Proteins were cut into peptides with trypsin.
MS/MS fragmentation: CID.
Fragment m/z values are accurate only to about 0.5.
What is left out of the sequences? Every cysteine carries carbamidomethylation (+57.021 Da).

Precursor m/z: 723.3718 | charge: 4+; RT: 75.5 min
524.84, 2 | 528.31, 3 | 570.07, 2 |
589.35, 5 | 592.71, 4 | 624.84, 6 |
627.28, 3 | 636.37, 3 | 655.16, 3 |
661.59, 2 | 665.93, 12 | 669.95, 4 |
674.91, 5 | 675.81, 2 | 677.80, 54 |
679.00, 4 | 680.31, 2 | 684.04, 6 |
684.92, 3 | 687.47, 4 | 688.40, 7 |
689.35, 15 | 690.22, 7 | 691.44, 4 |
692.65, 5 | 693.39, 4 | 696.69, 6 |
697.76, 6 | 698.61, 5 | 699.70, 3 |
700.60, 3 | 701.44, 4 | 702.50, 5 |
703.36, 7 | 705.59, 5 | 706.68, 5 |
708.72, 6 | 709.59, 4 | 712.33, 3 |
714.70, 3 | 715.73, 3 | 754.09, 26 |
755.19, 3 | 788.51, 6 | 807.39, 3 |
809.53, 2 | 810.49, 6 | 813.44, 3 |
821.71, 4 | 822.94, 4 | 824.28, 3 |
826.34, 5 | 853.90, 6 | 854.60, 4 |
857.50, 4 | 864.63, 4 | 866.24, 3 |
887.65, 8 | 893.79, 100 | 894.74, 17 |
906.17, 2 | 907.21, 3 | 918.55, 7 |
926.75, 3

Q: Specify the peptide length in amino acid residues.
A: The peptide is 24 residues long.

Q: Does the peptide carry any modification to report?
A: Nope.

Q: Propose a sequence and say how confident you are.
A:
1. LVSDINRAWESLEEAEYQRELALR (0.99)

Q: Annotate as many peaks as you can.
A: {"689.35": "y11++", "754.09": "y12++", "893.79": "y22+++"}

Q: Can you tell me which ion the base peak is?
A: The peak at m/z 893.79 is the ion y22+++, which here means the last 22 residues (SDINRAWESLEEAEYQRELALR), charge 3+.